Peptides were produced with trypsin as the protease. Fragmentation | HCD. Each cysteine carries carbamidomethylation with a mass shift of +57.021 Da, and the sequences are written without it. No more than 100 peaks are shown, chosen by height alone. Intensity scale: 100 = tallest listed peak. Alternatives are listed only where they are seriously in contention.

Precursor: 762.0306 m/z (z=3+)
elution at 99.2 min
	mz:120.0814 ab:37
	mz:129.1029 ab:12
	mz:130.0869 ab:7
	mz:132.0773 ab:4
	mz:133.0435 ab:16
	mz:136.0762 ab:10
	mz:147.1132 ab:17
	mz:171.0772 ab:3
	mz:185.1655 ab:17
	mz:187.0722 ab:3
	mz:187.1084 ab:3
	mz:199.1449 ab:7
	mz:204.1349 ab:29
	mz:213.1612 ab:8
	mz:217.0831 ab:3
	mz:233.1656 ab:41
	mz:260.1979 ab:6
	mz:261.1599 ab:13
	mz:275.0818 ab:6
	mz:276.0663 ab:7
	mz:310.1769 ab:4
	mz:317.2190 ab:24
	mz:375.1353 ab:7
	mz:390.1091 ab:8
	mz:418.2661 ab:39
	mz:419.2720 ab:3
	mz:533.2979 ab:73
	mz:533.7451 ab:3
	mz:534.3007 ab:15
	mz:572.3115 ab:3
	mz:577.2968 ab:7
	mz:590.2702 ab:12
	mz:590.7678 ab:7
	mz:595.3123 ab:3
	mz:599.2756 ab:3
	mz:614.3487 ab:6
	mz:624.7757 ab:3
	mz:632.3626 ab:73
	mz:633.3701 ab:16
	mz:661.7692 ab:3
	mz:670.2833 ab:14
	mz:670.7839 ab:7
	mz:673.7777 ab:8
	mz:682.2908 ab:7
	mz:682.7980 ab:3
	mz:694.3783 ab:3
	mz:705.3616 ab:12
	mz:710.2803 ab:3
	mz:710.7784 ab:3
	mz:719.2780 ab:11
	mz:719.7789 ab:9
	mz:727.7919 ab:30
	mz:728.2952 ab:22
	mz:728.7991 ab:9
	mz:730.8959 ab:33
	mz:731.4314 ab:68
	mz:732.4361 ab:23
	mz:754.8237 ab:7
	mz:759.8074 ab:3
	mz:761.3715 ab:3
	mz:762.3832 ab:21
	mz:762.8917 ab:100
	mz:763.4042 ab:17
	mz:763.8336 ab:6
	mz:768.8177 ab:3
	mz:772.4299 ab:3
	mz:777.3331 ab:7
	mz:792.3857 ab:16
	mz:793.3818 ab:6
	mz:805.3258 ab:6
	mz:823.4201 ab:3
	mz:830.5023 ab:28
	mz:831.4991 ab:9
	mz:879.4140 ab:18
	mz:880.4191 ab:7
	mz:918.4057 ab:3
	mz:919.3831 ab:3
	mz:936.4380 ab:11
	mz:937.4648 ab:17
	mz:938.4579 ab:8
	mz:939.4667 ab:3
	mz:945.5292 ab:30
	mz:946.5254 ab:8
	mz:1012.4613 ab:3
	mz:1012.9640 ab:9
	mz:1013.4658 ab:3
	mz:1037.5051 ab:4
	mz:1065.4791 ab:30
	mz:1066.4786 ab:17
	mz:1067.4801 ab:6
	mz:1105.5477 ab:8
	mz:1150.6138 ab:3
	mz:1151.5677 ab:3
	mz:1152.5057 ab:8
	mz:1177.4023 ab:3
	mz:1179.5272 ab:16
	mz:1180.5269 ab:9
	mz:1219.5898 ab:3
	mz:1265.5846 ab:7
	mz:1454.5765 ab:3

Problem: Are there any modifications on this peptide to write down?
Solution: Yes, it is modified: deamidation on N16.

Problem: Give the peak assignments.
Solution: 147.1132 = y1; 204.1349 = y2; 317.2190 = y3; 418.2661 = y4; 533.2979 = y5; 632.3626 = y6; 731.4314 = y7; 830.5023 = y8; 945.5292 = y9; 1105.5477 = y10; 1219.5898 = y11; 1012.4613 = y18++; 261.1599 = b2; 577.2968 = b4; 705.3616 = b5; 792.3857 = b6; 879.4140 = b7; 936.4380 = b8; 1065.4791 = b9; 1179.5272 = b10; 590.2702 = b10++; 670.2833 = b11++; 1454.5765 = b12; 727.7919 = b12++; 777.3331 = b13++; 129.1029 = y1-H2O; 130.0869 = y1-NH3; 187.1084 = y2-NH3; 614.3487 = y6-H2O; 661.7692 = b11-NH3++; 719.2780 = b12-NH3++; 768.8177 = b13-NH3++; 233.1656 = a2; 187.0722 = internal GE; 199.1449 = internal VV; 217.0831 = internal N[+0.9840]T; 275.0818 = internal NC; 276.0663 = internal CD; 375.1353 = internal CDV; 390.1091 = internal NCD; 120.0814 = immonium F; 133.0435 = immonium C(cam); 419.2720 = y4 isotope; 534.3007 = y5 isotope; 590.7678 = b10++ isotope; 633.3701 = y6 isotope; 670.7839 = b11++ isotope; 719.7789 = b12-NH3++ isotope; 728.2952 = b12++ isotope; 728.7991 = b12++ 2nd isotope; 732.4361 = y7 isotope; 793.3818 = b6 isotope; 831.4991 = y8 isotope; 880.4191 = b7 isotope; 946.5254 = y9 isotope; 1066.4786 = b9 isotope; 1067.4801 = b9 2nd isotope; 1180.5269 = b10 isotope

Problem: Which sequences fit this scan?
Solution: FLCRQSSGENCDVVVN[+0.9840]TLGK (99%)